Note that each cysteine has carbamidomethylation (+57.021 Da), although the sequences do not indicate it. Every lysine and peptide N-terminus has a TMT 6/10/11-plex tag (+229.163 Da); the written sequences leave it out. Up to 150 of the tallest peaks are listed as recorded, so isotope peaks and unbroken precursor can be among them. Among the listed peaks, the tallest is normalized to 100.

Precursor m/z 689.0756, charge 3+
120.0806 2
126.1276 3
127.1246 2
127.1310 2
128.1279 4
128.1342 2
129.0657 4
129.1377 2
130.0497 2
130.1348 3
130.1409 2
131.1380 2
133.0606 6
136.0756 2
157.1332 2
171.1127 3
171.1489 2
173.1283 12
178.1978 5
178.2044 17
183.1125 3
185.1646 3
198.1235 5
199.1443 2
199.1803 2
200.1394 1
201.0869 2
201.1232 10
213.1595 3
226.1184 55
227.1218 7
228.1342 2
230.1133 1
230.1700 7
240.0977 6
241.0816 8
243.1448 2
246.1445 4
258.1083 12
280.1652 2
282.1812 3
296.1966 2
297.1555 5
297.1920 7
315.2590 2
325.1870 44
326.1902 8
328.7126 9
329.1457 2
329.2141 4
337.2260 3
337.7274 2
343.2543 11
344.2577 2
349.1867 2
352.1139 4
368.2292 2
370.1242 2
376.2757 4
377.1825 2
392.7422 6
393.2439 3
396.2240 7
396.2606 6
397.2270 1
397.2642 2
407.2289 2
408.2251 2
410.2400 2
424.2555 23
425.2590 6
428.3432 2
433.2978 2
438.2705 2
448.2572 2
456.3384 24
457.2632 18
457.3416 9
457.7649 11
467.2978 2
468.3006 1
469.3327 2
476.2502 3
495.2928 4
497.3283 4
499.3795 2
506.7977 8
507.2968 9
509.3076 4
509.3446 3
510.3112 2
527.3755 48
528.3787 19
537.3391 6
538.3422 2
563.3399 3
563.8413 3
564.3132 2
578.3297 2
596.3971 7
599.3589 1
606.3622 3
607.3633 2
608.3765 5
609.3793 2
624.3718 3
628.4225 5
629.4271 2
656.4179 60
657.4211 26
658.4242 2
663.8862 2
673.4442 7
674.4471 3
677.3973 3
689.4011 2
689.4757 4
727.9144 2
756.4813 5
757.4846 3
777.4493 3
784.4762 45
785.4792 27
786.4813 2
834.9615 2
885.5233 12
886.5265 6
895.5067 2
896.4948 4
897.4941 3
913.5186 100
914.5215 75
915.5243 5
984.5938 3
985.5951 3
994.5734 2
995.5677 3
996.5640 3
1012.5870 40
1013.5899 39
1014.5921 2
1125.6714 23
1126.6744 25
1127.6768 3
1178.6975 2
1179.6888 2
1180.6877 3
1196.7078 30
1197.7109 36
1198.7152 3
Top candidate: LLAEQEVLAPQVVLSLGG - 0.99
Modifications: only the fixed ones | Formula: C91[13C]4H162N21[15N]O28 | Monoisotopic mass: 2064.2033 Da | Explained intensity: 80% | Backbone bonds with an ion: 11 of 17 | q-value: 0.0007 | Protein: Lysosomal alpha-mannosidase (Man2b1, O09159) | Location: 859-876 | Termini: one end was not made by the enzyme | Residues the ladder does not order: P10-S15
What each peak is:
* 126.1276 = tag reporter
* 127.1246 = tag reporter
* 127.1310 = tag reporter
* 128.1279 = tag reporter
* 128.1342 = tag reporter
* 129.1377 = tag reporter
* 130.1348 = tag reporter
* 130.1409 = tag reporter
* 131.1380 = tag reporter
* 133.0606 = y2
* 171.1127 = int(LG)
* 171.1489 = int(VV-CO)
* 173.1283 = int(LS-CO)
* 183.1125 = int(LS-H2O)
* 185.1646 = int(VL-CO)
* 198.1235 = int(PQ-CO)
* 199.1443 = int(VV)
* 201.0869 = int(AE)
* 201.1232 = int(LS)
* 213.1595 = int(VL)
* 226.1184 = int(PQ)
* 227.1218 = int(PQ) M+1
* 228.1342 = y3-H2O
* 230.1133 = int(EQ-CO)
* 230.1700 = whole tag
* 240.0977 = int(EQ-H2O)
* 246.1445 = y3
* 258.1083 = int(EQ)
* 282.1812 = int(LAP)
* 297.1555 = int(APQ)
* 315.2590 = a1
* 325.1870 = int(PQV)
* 326.1902 = int(PQV) M+1
* 329.1457 = int(AEQ)
* 343.2543 = b1
* 344.2577 = b1 M+1
* 396.2240 = int(APQV)
* 397.2270 = int(APQV) M+1
* 410.2400 = int(LAPQ)
* 424.2555 = int(PQVV)
* 425.2590 = int(PQVV) M+1
* 428.3432 = a2
* 456.3384 = b2
* 457.3416 = b2 M+1
* 499.3795 = a3
* 527.3755 = b3
* 528.3787 = b3 M+1
* 537.3391 = int(PQVVL)
* 538.3422 = int(PQVVL) M+1
* 624.3718 = int(PQVVLS)
* 628.4225 = a4
* 629.4271 = a4 M+1
* 656.4179 = b4
* 657.4211 = b4 M+1
* 658.4242 = b4 M+2
* 756.4813 = a5
* 757.4846 = a5 M+1
* 784.4762 = b5
* 785.4792 = b5 M+1
* 786.4813 = b5 M+2
* 885.5233 = a6
* 886.5265 = a6 M+1
* 895.5067 = b6-H2O
* 896.4948 = b6-NH3
* 897.4941 = b6-NH3 M+1
* 913.5186 = b6
* 914.5215 = b6 M+1
* 915.5243 = b6 M+2
* 984.5938 = a7
* 985.5951 = a7 M+1
* 994.5734 = b7-H2O
* 995.5677 = b7-NH3
* 996.5640 = b7-NH3 M+1
* 1012.5870 = b7
* 1013.5899 = b7 M+1
* 1014.5921 = b7 M+2
* 1125.6714 = b8
* 1126.6744 = b8 M+1
* 1127.6768 = b8 M+2
* 1178.6975 = b9-H2O
* 1179.6888 = b9-NH3
* 1180.6877 = b9-NH3 M+1
* 1196.7078 = b9
* 1197.7109 = b9 M+1
* 1198.7152 = b9 M+2

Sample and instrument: Sample organism: Mus musculus. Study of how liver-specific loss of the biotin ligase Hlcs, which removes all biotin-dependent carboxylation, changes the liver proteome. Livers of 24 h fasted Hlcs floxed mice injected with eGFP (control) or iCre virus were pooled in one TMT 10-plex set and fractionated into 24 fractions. Conditions of this sample: run type: fraction series; material: liver; genotype: Hlcs floxed; time: 24 h fasted; tmt mix: eGFP-injected control and iCre-injected Hlcs liver knockout; fraction: 8. The proteins had been digested by trypsin. These are HCD spectra acquired on Orbitrap Fusion Lumos.